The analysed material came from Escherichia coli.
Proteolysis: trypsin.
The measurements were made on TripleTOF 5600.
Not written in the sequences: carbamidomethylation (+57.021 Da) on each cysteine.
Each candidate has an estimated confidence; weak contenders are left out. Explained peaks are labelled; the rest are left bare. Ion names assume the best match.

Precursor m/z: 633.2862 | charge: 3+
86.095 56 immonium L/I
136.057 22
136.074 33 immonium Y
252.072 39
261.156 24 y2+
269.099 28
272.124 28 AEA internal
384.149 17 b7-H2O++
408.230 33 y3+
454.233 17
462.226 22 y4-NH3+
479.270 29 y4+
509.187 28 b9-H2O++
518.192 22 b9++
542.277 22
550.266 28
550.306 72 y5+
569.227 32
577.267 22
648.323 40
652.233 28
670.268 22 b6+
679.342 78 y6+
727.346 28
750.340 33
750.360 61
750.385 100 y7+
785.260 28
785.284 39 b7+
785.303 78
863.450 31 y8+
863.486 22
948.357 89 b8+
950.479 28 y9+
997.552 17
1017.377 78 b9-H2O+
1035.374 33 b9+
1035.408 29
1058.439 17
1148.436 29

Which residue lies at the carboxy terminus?
The residue is lysine (K).

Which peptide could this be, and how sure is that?
HMNADTDYSIAEAAFNK 0.99